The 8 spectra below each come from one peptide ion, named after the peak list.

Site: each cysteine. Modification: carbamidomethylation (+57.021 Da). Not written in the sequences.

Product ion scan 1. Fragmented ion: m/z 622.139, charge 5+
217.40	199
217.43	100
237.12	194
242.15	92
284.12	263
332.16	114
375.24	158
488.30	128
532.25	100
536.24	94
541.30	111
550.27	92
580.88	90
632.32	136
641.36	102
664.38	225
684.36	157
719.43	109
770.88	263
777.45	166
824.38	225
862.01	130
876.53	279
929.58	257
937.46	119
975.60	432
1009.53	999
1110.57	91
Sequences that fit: {"ILSHNVIVVIAM[+15.9949]LFPADFTPEVHVSVDK": 0.90}
Marked peaks:
internal-PAD	284.12
internal-IAM[+15.9949]	332.16
b9^2+	488.30
b6	664.38
y6	684.36
y14^2+	770.88
b7	777.45
b8	876.53
b9	975.60
y9	1009.53
y10	1110.57

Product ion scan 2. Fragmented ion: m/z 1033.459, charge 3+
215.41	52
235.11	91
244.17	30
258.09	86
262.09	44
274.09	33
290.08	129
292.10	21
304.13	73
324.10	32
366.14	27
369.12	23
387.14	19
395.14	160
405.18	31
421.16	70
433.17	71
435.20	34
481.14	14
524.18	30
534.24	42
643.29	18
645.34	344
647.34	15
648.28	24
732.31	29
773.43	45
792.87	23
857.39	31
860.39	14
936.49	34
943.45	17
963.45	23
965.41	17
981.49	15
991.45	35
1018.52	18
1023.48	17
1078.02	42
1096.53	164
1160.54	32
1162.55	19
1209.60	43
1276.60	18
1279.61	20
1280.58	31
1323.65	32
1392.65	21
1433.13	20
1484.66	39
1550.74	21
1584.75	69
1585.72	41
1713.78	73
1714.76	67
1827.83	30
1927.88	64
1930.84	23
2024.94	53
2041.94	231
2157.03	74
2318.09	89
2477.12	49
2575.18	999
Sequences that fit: {"AYCEPCYINTLETCNICYKPIMER": 0.99}
Marked peaks:
b2	235.11
internal-PC	258.09
internal-TC	262.09
internal-CE	290.08
internal-YC	324.10
internal-CEP-18	369.12
internal-CEP	387.14
b3	395.14
internal-PCY	421.16
y3	435.20
b4	524.18
y5	645.34
internal-PCYIN	648.28
y6	773.43
y12^2+	792.87
y13^2+	857.39
y7	936.49
y17^2+	1078.02
y8	1096.53
y9	1209.60
y10	1323.65
y12	1584.75
y13	1713.78
y15	1927.88
y16-17	2024.94
y16	2041.94
y18	2318.09
y20	2575.18

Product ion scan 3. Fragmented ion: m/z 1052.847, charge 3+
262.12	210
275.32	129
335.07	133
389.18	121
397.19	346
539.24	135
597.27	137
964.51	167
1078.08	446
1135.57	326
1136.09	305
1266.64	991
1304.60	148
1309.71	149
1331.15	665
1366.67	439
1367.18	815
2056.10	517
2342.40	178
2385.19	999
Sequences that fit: {"GFGYAEFDDVESLLQALSLNEENLGNRR": 0.90}
Marked peaks:
b3	262.12
y19^2+	1078.08
y20^2+	1135.57
y22^2+	1266.64
y23^2+	1331.15
y24^2+	1366.67
y24^2+ M+1	1367.18
y18	2056.10
y21	2385.19

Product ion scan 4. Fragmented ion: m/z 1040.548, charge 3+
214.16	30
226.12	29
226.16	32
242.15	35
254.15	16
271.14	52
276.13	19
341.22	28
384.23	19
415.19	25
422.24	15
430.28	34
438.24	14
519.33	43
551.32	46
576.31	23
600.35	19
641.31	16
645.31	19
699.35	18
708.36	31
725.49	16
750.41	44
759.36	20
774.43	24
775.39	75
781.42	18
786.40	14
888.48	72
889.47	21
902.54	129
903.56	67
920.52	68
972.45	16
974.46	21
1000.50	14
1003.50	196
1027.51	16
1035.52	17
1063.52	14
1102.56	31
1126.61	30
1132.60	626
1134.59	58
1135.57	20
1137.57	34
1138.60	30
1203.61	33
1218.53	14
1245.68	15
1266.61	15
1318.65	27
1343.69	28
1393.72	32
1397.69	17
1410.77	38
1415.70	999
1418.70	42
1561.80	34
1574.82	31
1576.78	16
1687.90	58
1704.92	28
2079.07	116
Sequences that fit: {"QLVNLPLLHDPTSYIPDTVDLTEDALAR": 0.90}
Marked peaks:
a2	214.16
b2	242.15
b3	341.22
y4	430.28
b4-17	438.24
b5-17	551.32
internal-PLLHD	576.31
internal-PDTVDL	641.31
y13-18^2+	699.35
y13^2+	708.36
y7	775.39
y8	888.48
y9	1003.50
y10	1102.56
b10-17	1126.61
y11	1203.61
y12	1318.65
y13-18	1397.69
b13-18	1410.77
y13	1415.70
b14-17	1574.82
b15-17	1687.90
b15	1704.92

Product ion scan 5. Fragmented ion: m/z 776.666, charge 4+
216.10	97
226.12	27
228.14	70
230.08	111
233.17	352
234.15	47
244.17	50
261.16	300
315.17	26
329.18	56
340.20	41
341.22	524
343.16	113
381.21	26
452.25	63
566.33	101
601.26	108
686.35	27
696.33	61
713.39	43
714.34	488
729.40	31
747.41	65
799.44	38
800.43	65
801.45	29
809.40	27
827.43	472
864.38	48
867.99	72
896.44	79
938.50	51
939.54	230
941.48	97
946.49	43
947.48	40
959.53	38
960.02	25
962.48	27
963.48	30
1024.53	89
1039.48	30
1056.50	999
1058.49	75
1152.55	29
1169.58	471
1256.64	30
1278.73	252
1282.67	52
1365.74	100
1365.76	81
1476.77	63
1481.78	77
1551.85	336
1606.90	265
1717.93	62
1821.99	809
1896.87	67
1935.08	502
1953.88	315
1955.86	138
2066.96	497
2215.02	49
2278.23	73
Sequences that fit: {"DRAEELINDLLSQIQSPNKPLYPQPPK": 0.99}
Marked peaks:
internal-SQ	216.10
internal-PQ	226.12
internal-IN	228.14
internal-ND	230.08
y2	244.17
internal-LSQ	329.18
internal-PNK	340.20
y3	341.22
internal-IND	343.16
y4-17	452.25
y5	566.33
b5	601.26
a6	686.35
b6-18	696.33
b6	714.34
y6	729.40
y13^2+	747.41
a7	799.44
b7	827.43
y15^2+	867.99
y8	939.54
b8	941.48
y17-17^2+	959.53
b9-17	1039.48
b9	1056.50
b10-17	1152.55
b10	1169.58
y11	1278.73
b11	1282.67
y12	1365.76
y13-17	1476.77
y14	1606.90
y15-17	1717.93
y16	1821.99
y17	1935.08

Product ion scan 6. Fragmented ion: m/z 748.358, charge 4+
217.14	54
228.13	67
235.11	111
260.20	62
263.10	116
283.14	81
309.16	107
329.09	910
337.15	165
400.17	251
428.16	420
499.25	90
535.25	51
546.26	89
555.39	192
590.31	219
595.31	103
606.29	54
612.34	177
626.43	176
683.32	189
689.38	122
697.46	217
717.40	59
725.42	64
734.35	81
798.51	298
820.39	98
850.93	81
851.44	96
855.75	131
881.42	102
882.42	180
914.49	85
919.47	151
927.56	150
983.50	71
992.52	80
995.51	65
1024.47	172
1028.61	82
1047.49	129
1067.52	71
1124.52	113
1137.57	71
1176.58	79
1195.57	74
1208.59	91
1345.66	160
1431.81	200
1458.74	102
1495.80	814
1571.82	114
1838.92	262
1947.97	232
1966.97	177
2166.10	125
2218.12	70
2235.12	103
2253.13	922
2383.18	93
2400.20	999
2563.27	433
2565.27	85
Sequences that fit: {"[-17.0265]-QGCVYFSTVQHELLHALGFHHEQNR": 0.99}
Marked peaks:
internal-VQ	228.13
internal-FS	235.11
b3	329.09
a4	400.17
b4	428.16
y4	546.26
y5	683.32
y6	820.39
y14^2+	850.93
y15^2+	919.47
y16^2+	983.50
y8	1024.47
y9	1137.57
y10	1208.59
y11	1345.66
y12	1458.74
y13	1571.82
y16-18	1947.97
b17	1966.97
y18	2166.10
y19-18	2235.12
y19	2253.13
y20-17	2383.18
y20	2400.20
y21	2563.27

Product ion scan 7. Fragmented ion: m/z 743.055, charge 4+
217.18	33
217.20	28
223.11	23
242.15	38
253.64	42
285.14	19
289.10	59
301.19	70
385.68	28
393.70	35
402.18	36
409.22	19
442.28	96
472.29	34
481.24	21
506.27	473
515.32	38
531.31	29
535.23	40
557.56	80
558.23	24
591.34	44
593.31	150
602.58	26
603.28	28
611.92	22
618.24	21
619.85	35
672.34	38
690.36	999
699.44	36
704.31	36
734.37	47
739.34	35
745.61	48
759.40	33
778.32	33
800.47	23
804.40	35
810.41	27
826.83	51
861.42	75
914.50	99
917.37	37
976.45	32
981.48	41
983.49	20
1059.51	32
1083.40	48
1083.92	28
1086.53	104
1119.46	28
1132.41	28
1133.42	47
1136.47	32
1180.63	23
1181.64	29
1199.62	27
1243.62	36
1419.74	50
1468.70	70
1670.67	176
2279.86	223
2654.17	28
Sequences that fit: {"YSFHGDCEHTLAHDYCDGNPSPSFR": 0.99}
Marked peaks:
a2	223.11
y4^2+	253.64
internal-FH	285.14
y7-18^2+	393.70
y3	409.22
internal-EHTL	481.24
y4	506.27
b4	535.23
b14^3+	557.56
y5	593.31
b15^3+	611.92
y6-18	672.34
y6	690.36
b13^2+	778.32
y7	804.40
b14-18^2+	826.83
y8	861.42
b15^2+	917.37
y9	976.45
b18^2+	1083.40
y10-17	1119.46
b9	1133.42
y10	1136.47
b14	1670.67
b19	2279.86

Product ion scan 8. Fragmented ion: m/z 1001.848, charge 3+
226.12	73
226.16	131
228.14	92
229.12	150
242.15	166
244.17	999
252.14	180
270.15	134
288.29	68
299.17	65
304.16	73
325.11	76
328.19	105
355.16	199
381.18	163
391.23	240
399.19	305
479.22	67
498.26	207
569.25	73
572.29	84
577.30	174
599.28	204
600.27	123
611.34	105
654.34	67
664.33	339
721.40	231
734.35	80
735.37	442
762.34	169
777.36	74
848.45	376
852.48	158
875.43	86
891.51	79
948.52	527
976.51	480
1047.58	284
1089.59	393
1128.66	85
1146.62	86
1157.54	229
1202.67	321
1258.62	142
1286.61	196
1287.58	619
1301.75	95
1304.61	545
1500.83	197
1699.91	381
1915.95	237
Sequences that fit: {"LAETNSEGQNLFPATEVLLQLASDAFPK": 0.90}
Marked peaks:
y2-18	226.16
internal-NL	228.14
internal-EV	229.12
internal-LQ	242.15
y2	244.17
internal-PAT-18	252.14
internal-PAT	270.15
y3	391.23
internal-PATE	399.19
internal-PATEV	498.26
y5	577.30
internal-PATEVL	611.34
y6	664.33
y7	735.37
y8	848.45
y9	976.51
y10	1089.59
b11	1157.54
y11	1202.67
b12-18	1286.61
b12-17	1287.58
y12	1301.75
b12	1304.61
y16	1699.91

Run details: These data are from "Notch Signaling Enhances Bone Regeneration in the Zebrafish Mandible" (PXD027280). This one is from Danio rerio. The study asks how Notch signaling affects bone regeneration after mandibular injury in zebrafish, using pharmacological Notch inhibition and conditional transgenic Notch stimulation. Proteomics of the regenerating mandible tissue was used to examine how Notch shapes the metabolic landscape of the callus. Proteins were subjected to digestion with trypsin. Measurements were performed with Q Exactive HF as the instrument. These are deconvoluted peaks, so an ion of higher charge, the precursor included, can appear at its 1+ m/z.